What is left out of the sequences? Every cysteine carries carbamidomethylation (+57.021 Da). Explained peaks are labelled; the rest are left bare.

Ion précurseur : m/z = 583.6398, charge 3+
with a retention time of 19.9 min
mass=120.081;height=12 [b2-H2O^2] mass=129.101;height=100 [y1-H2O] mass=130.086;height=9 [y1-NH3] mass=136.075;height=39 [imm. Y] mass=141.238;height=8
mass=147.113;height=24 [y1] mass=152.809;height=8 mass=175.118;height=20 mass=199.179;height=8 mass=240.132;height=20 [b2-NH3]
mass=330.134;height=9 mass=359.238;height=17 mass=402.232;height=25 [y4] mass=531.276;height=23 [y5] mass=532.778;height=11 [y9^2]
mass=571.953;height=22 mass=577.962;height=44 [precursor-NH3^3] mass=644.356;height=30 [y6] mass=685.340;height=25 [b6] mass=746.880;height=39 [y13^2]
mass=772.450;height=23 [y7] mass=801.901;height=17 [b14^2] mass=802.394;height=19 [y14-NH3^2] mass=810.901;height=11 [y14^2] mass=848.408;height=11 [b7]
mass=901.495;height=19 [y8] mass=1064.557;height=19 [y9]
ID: KQAEEVYEKIEGPTK
Posterior probability: 0.99
Close rivals: none found
Modifications: none
Molecular formula: C77H125N19O27
Calculated mass: 1747.8992 Da
Explained intensity: 85%
Bond coverage: 9 of 14
Protein match: Importin N-terminal domain-containing protein (imb-3, Q9N5V3)
Protein's organism: Caenorhabditis elegans
Observed mass: 1747.898 Da

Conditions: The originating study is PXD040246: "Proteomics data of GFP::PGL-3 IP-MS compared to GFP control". The sample was obtained from Caenorhabditis elegans. Recorded for this sample: material: embryos; treatment: heat stress (26 °C); extract: GFP-Trap immunoprecipitation. Protease: trypsin. MS2 spectra: HCD, acquired on Orbitrap Exploris 480.